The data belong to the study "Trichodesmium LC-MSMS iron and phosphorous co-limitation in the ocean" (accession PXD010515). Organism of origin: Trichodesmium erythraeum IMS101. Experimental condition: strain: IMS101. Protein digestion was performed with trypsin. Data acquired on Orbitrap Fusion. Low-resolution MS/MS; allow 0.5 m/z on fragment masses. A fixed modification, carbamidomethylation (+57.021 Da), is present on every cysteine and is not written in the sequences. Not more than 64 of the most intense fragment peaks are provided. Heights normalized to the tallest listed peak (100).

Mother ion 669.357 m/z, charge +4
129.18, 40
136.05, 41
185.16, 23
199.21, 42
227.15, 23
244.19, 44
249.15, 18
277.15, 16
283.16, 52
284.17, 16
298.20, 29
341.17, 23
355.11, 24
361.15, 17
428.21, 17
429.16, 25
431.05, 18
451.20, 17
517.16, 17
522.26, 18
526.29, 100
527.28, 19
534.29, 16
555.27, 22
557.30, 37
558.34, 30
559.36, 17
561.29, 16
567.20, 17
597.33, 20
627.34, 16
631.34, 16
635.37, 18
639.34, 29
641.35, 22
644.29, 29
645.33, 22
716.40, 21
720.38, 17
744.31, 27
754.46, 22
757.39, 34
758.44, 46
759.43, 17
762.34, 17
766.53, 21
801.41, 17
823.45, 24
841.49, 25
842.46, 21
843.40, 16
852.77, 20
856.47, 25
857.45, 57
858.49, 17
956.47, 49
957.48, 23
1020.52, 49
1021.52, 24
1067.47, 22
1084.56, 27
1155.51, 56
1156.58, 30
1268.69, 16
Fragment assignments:
immonium Y 136.05
a2 199.21
b2 227.15
y2 244.19
b5++ 283.16
y4 429.16
y5 526.29
y5 isotope 527.28
y6 639.34
y13++ 716.40
y7 754.46
b8 766.53
b9 823.45
y8 841.49
y16++ 852.77
y9 956.47
y9 isotope 957.48
y10-NH3 1067.47
y10 1084.56
y11 1155.51
y11 isotope 1156.58
y12 1268.69
Shortlist: {"IIKPLGSGGFGDTYLAQDSDLPGKPK": "99%"}
Mods: none
Elemental formula: C121H192N30O38
Calculated monoisotopic mass: 2673.4014 Da
Matched intensity: 43%
Cleavages seen: 16 of 25
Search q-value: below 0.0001
Residues the ladder does not order: K3-L5, G6-G8, G11-T13, G23-K24, P25-K26